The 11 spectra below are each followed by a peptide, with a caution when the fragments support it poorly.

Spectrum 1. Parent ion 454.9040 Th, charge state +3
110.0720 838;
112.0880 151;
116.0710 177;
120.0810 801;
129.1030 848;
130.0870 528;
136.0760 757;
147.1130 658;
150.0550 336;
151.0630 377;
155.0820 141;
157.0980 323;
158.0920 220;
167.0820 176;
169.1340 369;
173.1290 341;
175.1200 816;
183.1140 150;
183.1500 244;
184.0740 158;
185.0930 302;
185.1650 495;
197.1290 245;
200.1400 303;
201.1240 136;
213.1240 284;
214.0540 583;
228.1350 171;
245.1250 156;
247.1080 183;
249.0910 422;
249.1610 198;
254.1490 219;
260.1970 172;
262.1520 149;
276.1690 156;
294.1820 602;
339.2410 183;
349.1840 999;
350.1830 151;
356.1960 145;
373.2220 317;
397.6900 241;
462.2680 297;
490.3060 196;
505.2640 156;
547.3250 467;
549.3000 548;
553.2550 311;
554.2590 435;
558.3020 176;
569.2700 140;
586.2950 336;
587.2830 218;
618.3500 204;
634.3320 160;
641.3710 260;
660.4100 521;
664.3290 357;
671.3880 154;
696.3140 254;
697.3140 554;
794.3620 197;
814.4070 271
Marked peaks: 175.1200: y1 +R | 262.1520: y2 +S | 349.1840: y3 +S | 462.2680: y4 +L | 549.3000: y5 +S | 664.3290: y6 +D | 228.1350: b2 +NI | 586.2950: b5 +RDS | 814.4070: b7 +LD | 158.0920: y1-NH3 | 245.1250: y2-NH3 | 569.2700: b5-NH3 | 200.1400: a2 | 558.3020: a5 | 112.0880: Imm-R-NH3
Sequence: NIRDSLDSLSSR
P(correct): 0.99
Formula: C54H95N19O22 | Bonds covered: 8 of 11 | From protein: 2-oxoglutarate reductase (NCU01439, Q7RWH3)

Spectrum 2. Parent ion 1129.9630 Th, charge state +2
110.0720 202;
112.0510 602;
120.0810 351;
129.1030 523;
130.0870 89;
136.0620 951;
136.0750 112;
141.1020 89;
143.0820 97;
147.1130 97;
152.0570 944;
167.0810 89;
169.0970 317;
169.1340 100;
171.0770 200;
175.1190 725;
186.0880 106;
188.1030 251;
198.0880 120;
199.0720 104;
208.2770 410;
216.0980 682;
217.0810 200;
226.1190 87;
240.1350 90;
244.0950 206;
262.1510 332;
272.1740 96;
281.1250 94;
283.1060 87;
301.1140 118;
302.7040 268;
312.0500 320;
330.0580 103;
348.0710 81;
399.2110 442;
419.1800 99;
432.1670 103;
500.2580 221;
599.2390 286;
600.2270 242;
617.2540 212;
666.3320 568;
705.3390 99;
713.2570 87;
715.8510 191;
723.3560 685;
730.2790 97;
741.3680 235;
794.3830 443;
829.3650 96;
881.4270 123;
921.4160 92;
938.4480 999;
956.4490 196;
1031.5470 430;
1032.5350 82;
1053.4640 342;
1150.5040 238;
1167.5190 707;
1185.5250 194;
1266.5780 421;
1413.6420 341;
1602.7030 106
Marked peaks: 175.1190: y1 +R | 262.1510: y2 +S | 399.2110: y3 +H | 500.2580: y4 +T | 216.0980: b2 +NT | 617.2540: b6 | 666.3320: y6-H3PO4 | 723.3560: y7-H3PO4 | 794.3830: y8-H3PO4 | 881.4270: y9-H3PO4 | 938.4480: y10-H3PO4 | 1053.4640: y11-H3PO4 | 1167.5190: y12-H3PO4 | 1266.5780: y13-H3PO4 | 1413.6420: y14-H3PO4 | 198.0880: b2-H2O | 199.0720: b2-NH3 | 599.2390: b6-H2O | 600.2270: b6-NH3 | 730.2790: b7-H2O | 188.1030: a2 | 186.0880: int. QG | 217.0810: int. TD | 226.1190: int. AGP | 244.0950: int. DQ | 301.1140: int. DQG | 110.0720: Imm-H | 120.0810: Imm-F
Sequence: NTTDQGMFVNDGSAGPS[Phospho]THSR
P(correct): 0.95
Formula: C87H136N29O38PS | Bonds covered: 6 of 20 | From protein: MFS phosphate transporter (NCU07375, Q7S2I7)

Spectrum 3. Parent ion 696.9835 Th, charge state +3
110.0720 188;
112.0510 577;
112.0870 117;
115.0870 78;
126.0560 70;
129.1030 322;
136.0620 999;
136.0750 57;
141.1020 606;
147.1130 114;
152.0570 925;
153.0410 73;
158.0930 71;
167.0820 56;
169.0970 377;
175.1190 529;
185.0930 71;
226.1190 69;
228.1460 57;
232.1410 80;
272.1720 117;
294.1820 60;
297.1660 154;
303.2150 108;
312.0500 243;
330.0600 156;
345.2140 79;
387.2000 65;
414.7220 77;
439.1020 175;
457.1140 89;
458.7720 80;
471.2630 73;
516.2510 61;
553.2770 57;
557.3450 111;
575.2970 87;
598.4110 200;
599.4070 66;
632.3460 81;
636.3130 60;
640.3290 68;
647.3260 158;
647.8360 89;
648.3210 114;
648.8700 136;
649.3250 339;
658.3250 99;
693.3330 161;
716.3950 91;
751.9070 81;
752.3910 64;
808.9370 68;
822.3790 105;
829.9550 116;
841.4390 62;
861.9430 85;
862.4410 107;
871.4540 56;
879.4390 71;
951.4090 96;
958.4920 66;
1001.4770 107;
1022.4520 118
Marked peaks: 175.1190: y1 +R | 636.3130: y5 | 693.3330: y6 +G | 822.3790: y7 +E | 951.4090: y8 +E | 1022.4520: y9 +A | 228.1460: b2 +AR | 158.0930: y1-NH3 | 297.1660: b3-H3PO4 | 112.0870: Imm-R-NH3 | 136.0750: Imm-Y
Sequence: ARS[Phospho]DSKASAIAEEGPNYSR
P(correct): 0.65
Alternative assignments: ARSDSKAS[Phospho]AIAEEGPNYSR - 0.15; ARSDS[Phospho]KASAIAEEGPNYSR - 0.10
The doubt is over which residue is modified.
From protein: AB hydrolase-1 domain-containing protein (NCU11287, A7UWH6)

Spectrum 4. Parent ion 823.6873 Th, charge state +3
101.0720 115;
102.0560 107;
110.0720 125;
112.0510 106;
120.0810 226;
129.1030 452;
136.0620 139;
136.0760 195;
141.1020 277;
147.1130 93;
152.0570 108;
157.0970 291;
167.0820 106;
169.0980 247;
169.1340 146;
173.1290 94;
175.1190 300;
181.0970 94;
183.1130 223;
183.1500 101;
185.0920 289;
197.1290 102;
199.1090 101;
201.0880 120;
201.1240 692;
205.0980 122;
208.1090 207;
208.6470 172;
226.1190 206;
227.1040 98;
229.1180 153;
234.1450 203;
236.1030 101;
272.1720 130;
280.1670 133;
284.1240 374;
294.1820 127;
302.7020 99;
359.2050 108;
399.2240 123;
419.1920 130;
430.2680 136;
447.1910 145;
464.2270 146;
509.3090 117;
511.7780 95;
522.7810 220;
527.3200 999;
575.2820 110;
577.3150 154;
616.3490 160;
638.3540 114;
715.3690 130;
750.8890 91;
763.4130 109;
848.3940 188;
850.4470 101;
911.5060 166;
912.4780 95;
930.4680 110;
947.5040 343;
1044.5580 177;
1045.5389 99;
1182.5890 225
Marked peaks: 175.1190: y1 +R | 464.2270: y4 +MTG | 577.3150: y5 +I | 763.4130: y7 +SV | 850.4470: y8 +S | 947.5040: y9 +P | 1044.5580: y10 +P | 522.7810: y10^2 | 185.0920: b2 +SP | 930.4680: y9-NH3 | 167.0820: b2-H2O | 280.1670: b3-H2O | 848.3940: b9-H3PO4 | 157.0970: a2 | 101.0720: Imm-Q | 102.0560: Imm-E | 110.0720: Imm-H
Sequence: SPLGSGHET[Phospho]PQSS[Phospho]PPSSVIMTGR
P(correct): 0.40
Alternative assignments: S[Phospho]PLGSGHETPQSS[Phospho]PPSSVIMTGR - 0.20; SPLGSGHET[Phospho]PQS[Phospho]SPPSSVIMTGR - 0.10; SPLGS[Phospho]GHETPQSS[Phospho]PPSSVIMTGR - 0.05
The doubt is over which residue is modified.

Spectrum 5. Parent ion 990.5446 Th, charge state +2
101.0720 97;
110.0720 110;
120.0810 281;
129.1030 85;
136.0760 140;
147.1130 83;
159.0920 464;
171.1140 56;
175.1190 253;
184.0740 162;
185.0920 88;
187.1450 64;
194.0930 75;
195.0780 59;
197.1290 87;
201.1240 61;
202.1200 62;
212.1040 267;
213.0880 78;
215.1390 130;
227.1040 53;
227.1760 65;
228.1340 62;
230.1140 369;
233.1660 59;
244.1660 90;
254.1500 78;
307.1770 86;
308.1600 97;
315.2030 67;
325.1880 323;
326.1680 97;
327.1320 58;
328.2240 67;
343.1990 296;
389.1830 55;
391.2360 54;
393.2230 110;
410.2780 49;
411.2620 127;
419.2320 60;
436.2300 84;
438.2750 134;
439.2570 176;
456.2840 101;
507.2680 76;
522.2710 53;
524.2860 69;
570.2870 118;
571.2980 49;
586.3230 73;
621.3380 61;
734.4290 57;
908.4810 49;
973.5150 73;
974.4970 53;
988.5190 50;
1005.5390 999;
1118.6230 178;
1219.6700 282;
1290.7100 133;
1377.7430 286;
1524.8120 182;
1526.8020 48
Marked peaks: 175.1190: y1 +R | 393.2230: y3 +FA | 522.2710: y4 +E | 621.3380: y5 +V | 734.4290: y6 +L | 908.4810: y8 +SS | 1005.5390: y9 +P | 1118.6230: y10 +L | 1219.6700: y11 +T | 1290.7100: y12 +A | 1377.7430: y13 +S | 1524.8120: y14 +F | 230.1140: b2 +QT | 343.1990: b3 +L | 456.2840: b4 +L | 988.5190: y9-NH3 | 212.1040: b2-H2O | 213.0880: b2-NH3 | 325.1880: b3-H2O | 326.1680: b3-NH3 | 438.2750: b4-H2O | 439.2570: b4-NH3 | 586.3230: b5-NH3 | 101.0720: a1 | 202.1200: a2 | 315.2030: a3 | 185.0920: int. PS | 187.1450: int. TL-CO | 197.1290: int. TL-H2O | 201.1240: int. SL | 215.1390: int. TL | 227.1760: int. LL | 328.2240: int. TLL | 419.2320: int. LFSA | 120.0810: Imm-F
Sequence: QTLLFSATLPSSLVEFAR
P(correct): 0.99
Formula: C91H146N22O27 | Bonds covered: 14 of 17 | From protein: ATP-dependent RNA helicase dbp-10 (dbp-10, Q7S9J4)

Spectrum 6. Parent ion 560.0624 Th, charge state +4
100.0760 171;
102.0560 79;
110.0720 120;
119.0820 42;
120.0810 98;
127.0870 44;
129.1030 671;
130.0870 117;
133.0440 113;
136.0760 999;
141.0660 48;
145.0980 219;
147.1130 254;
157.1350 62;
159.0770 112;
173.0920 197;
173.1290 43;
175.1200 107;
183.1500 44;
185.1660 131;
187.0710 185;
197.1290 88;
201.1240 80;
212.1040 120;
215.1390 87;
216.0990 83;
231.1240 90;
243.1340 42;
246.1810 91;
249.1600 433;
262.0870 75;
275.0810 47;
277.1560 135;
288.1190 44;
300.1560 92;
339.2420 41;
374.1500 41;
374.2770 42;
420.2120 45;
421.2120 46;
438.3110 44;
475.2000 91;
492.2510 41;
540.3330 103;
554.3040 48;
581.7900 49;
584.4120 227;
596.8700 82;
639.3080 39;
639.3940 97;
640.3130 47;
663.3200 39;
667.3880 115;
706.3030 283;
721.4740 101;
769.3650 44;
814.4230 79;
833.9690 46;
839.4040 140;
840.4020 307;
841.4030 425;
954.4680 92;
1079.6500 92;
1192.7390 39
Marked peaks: 147.1130: y1 +K | 246.1810: y2 +V | 374.2770: y3 +K | 584.4120: y5 +PL | 721.4740: y6 +H | 1079.6500: y9 +TEK | 540.3330: y9^2 | 1192.7390: y10 +I | 596.8700: y10^2 | 833.9690: y14^2 | 173.0920: b2 +AT | 129.1030: y1-H2O | 130.0870: y1-NH3 | 212.1040: b3-H2O | 145.0980: a2 | 288.1190: int. TGE | 300.1560: int. GEI | 374.1500: int. C[Carbamidomethyl]NV | 475.2000: int. VTC[Carbamidomethyl]N | 102.0560: Imm-E | 110.0720: Imm-H | 133.0440: Imm-C(cam)
Sequence: ATGEIVTC[Carbamidomethyl]NVITEKHPLKVK
P(correct): 0.90
Formula: C98H169N27O30S | Bonds covered: 9 of 19 | From protein: 60S ribosomal protein L20 (NCU08389, V5IQT8)

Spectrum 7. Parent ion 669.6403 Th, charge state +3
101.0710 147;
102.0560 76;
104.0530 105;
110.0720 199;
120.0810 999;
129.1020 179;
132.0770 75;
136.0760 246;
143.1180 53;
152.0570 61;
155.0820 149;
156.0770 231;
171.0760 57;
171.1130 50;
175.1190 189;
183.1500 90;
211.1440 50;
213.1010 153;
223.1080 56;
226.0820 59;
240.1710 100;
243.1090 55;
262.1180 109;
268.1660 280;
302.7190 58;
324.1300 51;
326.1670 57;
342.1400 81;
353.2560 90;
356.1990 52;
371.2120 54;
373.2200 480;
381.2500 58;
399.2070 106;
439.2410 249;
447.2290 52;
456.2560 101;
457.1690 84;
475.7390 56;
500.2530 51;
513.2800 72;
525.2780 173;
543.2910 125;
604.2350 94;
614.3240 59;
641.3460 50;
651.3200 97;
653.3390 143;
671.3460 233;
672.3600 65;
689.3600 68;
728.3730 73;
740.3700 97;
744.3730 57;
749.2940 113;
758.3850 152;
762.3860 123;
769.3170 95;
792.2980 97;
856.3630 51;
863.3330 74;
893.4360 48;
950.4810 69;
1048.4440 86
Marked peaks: 175.1190: y1 +R | 373.2200: y3 +PT | 769.3170: y7 | 856.3630: y8 +S | 211.1440: b2 +LP | 268.1660: b3 +G | 381.2500: b4 +I | 762.3860: b7 +MSY | 456.2560: y4-H3PO4 | 543.2910: y5-H3PO4 | 614.3240: y6-H3PO4 | 671.3460: y7-H3PO4 | 758.3850: y8-H3PO4 | 744.3730: b7-H2O | 183.1500: a2 | 240.1710: a3 | 353.2560: a4 | 143.1180: int. GI-CO | 155.0820: int. PG | 171.1130: int. GI | 243.1090: int. NQ | 262.1180: int. FN | 399.2070: int. PGIM | 101.0710: Imm-Q | 104.0530: Imm-M | 120.0810: Imm-F | 136.0760: Imm-Y
Sequence: LPGIMSYFNQSGAST[Phospho]PTR
P(correct): 0.90
Alternative assignments: LPGIMSYFNQSGAS[Phospho]TPTR - 0.10
The doubt is over which residue is modified.
Formula: C84H132N23O30PS | Bonds covered: 8 of 17 | From protein: non-specific serine/threonine protein kinase (stk-10, V5IQP2)

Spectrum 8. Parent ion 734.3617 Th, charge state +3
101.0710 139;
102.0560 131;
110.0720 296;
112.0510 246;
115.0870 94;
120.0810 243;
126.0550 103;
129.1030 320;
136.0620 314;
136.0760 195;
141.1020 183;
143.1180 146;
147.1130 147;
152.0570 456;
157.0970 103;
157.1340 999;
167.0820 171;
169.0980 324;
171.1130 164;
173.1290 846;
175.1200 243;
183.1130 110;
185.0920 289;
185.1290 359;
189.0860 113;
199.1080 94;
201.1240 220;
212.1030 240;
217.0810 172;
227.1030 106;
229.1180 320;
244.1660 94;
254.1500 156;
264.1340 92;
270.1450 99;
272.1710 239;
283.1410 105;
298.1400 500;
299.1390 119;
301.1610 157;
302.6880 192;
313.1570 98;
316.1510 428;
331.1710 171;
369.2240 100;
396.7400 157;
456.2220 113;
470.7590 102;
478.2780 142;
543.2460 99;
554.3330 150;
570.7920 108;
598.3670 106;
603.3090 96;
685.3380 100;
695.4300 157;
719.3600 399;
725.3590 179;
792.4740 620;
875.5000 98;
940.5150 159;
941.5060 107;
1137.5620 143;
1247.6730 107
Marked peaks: 147.1130: y1 +K | 244.1660: y2 +P | 598.3670: y5 +PTR | 792.4740: y7 +PP | 396.7400: y7^2 | 185.1290: b2 +AI | 129.1030: y1-H2O | 254.1500: b3-H2O | 157.1340: a2 | 283.1410: int. PNA | 101.0710: Imm-Q | 120.0810: Imm-F
Sequence: AISSPNAQSPFQT[Phospho]PPPTRPK
P(correct): 0.75
Alternative assignments: AISSPNAQS[Phospho]PFQTPPPTRPK - 0.10
The doubt is over which residue is modified.
From protein: non-specific serine/threonine protein kinase (stk-38, Q7SBC1)

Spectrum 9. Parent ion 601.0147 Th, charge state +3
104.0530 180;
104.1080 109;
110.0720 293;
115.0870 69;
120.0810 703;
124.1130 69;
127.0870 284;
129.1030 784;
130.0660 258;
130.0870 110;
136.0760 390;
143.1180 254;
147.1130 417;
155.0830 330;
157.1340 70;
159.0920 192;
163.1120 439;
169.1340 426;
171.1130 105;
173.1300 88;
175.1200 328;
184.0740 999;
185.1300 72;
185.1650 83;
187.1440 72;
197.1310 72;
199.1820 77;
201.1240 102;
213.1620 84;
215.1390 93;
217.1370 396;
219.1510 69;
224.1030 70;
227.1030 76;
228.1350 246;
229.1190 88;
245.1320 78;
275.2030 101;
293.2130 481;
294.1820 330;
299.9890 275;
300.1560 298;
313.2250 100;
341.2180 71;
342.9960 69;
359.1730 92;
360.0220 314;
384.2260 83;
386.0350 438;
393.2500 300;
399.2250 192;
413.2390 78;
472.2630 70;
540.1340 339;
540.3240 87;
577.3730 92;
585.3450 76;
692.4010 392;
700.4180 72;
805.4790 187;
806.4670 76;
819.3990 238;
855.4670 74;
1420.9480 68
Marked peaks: 147.1130: y1 +K | 294.1820: y2 +F | 393.2500: y3 +V | 197.1310: y3^2 | 577.3730: y5 +AI | 692.4010: y6 +D | 805.4790: y7 +L | 245.1320: b2 +LM | 472.2630: b5 +GLG | 585.3450: b6 +L | 129.1030: y1-H2O | 130.0870: y1-NH3 | 217.1370: a2 | 228.1350: int. GLG | 300.1560: int. LDA | 341.2180: int. GLGL | 359.1730: int. MGLG | 399.2250: int. GLLD | 413.2390: int. LLDA | 104.0530: Imm-M | 120.0810: Imm-F
Sequence: LMGLGLPGSGLLDAIVFK
P(correct): 0.99
Formula: C84H141N19O22S | Bonds covered: 9 of 17 | From protein: Acyl-CoA synthetase (NCU04380, Q7RZ92)

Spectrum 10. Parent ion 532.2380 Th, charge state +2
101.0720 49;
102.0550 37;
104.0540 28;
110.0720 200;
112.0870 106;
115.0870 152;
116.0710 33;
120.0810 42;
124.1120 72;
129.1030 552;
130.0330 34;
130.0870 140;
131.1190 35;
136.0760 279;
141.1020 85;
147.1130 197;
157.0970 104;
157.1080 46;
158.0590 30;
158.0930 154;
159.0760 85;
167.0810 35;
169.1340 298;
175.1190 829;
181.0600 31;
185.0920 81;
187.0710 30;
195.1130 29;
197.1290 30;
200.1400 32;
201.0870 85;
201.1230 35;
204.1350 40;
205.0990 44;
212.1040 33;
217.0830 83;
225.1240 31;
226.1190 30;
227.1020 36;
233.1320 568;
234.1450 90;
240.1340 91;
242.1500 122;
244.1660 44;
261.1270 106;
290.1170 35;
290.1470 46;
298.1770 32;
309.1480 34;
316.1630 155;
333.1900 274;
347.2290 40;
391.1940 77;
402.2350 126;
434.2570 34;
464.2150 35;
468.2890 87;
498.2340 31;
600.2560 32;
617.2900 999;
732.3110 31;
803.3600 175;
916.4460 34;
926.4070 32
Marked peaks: 175.1190: y1 +R | 290.1470: y2 +D | 391.1940: y3 +T | 617.2900: y5 +PE | 309.1480: y5^2 | 732.3110: y6 +D | 803.3600: y7 +A | 916.4460: y8 +I | 261.1270: b2 +M[Oxidation]I | 157.1080: y1-H2O | 158.0930: y1-NH3 | 197.1290: b2-CH4SO | 233.1320: a2 | 159.0760: int. AD-CO | 187.0710: int. AD | 217.0830: int. TD | 227.1020: int. PE | 102.0550: Imm-E | 104.0540: Imm-M | 112.0870: Imm-R-NH3
Sequence: M[Oxidation]IADPETDR
P(correct): 0.99
Formula: C42H70N12O18S | Bonds covered: 7 of 8 | From protein: Dihydrolipoyl dehydrogenase (NCU02407, Q7S477)

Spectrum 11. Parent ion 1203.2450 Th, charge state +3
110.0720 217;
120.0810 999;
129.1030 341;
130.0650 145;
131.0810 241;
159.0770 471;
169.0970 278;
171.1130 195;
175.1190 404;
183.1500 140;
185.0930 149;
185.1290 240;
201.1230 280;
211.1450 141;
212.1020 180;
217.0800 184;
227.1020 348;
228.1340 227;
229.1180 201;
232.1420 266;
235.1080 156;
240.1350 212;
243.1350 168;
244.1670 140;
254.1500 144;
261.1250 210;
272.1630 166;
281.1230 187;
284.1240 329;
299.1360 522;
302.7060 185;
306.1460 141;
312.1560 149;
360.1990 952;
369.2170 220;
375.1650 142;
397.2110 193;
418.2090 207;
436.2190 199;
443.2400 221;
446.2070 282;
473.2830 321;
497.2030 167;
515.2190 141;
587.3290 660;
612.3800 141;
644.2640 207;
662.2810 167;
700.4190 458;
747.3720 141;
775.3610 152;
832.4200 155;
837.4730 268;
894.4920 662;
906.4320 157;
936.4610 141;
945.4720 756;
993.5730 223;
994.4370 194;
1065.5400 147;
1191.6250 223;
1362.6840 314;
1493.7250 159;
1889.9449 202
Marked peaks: 175.1190: y1 +R | 232.1420: y2 +G | 360.1990: y4 +GA | 473.2830: y5 +I | 587.3290: y6 +N | 700.4190: y7 +L | 837.4730: y8 +H | 894.4920: y9 +G | 993.5730: y10 +V | 159.0770: b2 +SA | 1191.6250: y12-H3PO4 | 1362.6840: y14-H3PO4 | 1493.7250: y15-H3PO4 | 747.3720: y15-H3PO4^2 | 832.4200: y17-H3PO4^2 | 1889.9449: y19-H3PO4 | 945.4720: y19-H3PO4^2 | 299.1360: b4-H2O | 446.2070: b5-H2O | 662.2810: b7-H2O | 775.3610: b8-H2O | 131.0810: a2 | 171.1130: int. AV | 183.1500: int. LP-CO | 185.1290: int. LA | 201.1230: int. SL | 211.1450: int. LP | 227.1020: int. PE | 228.1340: int. LN | 229.1180: int. EV | 235.1080: int. FS | 243.1350: int. EL | 254.1500: int. SLA-H2O | 272.1630: int. SLA | 284.1240: int. PEG | 306.1460: int. TGF | 397.2110: int. GLPE | 110.0720: Imm-H | 120.0810: Imm-F
Sequence: SATGFSELEASSLAVGLPEGLMGNS[Phospho]EVGHLNIGAGR
P(correct): 0.90
Formula: C150H244N43O56PS | Bonds covered: 10 of 35 | From protein: 2,3-bisphosphoglycerate-independent phosphoglycerate mutase (emp-6, Q7S5B2)

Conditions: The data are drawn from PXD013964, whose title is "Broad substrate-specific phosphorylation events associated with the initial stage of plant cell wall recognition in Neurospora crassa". The sample was obtained from Neurospora crassa. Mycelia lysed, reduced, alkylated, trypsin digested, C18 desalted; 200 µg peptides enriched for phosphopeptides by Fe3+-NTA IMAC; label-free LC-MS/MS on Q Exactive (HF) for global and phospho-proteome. Peptides were produced with trypsin as the protease.